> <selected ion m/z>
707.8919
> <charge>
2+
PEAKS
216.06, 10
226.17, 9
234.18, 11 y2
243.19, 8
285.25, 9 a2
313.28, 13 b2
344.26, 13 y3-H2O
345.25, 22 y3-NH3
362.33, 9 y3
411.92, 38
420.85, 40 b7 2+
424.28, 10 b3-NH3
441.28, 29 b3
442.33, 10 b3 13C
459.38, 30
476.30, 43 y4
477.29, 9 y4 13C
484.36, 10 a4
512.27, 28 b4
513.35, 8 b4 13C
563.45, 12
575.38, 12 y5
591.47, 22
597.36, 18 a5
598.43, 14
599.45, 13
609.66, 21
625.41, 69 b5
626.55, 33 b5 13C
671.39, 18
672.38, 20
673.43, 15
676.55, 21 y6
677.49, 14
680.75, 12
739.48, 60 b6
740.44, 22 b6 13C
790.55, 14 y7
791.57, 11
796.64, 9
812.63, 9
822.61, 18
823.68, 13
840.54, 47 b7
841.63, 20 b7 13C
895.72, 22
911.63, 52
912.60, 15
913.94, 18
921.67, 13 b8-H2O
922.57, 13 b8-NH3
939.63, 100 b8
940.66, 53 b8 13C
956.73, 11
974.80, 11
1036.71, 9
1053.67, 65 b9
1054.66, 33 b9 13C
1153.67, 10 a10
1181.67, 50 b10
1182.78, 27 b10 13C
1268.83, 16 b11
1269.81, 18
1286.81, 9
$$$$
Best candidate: [+57.0215]-RVQALNTVNQSK
Certainty: leaning, 65%
Alternatives: none in contention
Measured neutral mass: 1413.769 Da

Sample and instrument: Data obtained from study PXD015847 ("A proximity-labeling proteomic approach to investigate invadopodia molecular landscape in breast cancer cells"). Sample from Homo sapiens. BioID proximity biotinylation was used to map the in-cell neighbours of the invadopodia protein Tks5 in MDA-MB-231 breast cancer cells seeded on gelatin. Biotinylated proteins captured from cells expressing full-length Tks5-BirA*, PX-domain-deleted Tks5-BirA* (short form, not localized to invadopodia) or BirA* alone were compared by label-free quantification, with biological duplicates each injected three times. Sample details: strain: MDA-MB-231; material: cells; extract: avidin pulldown of biotinylated proteins. Proteolysis was carried out with trypsin. MS/MS acquired on LTQ Orbitrap Velos. Fragment tolerance: 0.5 m/z.